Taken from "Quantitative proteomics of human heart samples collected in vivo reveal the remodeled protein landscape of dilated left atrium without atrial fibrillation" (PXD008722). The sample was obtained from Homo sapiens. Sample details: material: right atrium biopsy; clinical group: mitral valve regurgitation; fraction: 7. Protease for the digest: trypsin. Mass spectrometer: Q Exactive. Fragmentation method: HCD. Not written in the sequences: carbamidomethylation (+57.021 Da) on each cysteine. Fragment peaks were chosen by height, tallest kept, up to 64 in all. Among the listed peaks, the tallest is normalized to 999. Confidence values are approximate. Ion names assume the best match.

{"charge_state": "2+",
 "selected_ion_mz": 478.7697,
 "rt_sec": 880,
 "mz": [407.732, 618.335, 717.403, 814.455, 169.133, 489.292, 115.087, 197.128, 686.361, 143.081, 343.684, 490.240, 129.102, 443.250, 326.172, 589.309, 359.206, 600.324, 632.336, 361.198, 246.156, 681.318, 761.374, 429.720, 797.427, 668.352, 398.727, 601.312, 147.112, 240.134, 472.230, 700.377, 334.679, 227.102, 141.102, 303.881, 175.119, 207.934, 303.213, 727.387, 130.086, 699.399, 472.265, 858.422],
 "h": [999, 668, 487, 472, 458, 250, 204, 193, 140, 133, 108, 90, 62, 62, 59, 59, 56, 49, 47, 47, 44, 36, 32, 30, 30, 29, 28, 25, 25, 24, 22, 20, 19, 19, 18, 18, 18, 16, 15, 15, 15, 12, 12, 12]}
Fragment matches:
- 147.112: y(1) +K
- 303.213: y(2) +R
- 489.292: y(3) +W
- 618.335: y(4) +E
- 717.403: y(5) +V
- 359.206: y(5)²⁺
- 814.455: y(6) +P
- 407.732: y(6)²⁺
- 443.250: y(7)²⁺ +A
- 143.081: b(2) +AA
- 240.134: b(3) +P
- 129.102: y(1)-H2O
- 130.086: y(1)-NH3
- 472.265: y(3)-NH3
- 600.324: y(4)-H2O
- 601.312: y(4)-NH3
- 699.399: y(5)-H2O
- 700.377: y(5)-NH3
- 797.427: y(6)-NH3
- 398.727: y(6)-H2O²⁺
- 115.087: a(2)
- 169.133: internal-PV-CO
- 197.128: internal-PV
- 326.172: internal-PVE
- 472.230: internal-EWR
- 668.352: internal-PVEWR
First choice: AAPVEWRK, 99%
Modified residues: none; Chemical formula: C44H69N13O11; Theoretical neutral mass: 955.5240 Da; Precursor error: +0.9 ppm; Matched intensity: 85%; Bonds covered: 7 of 7; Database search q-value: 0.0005; Source protein: Obscurin (OBSCN, Q5VST9); Protein's organism: Homo sapiens; Neutral mass: 955.525 Da; Order taken from the database: none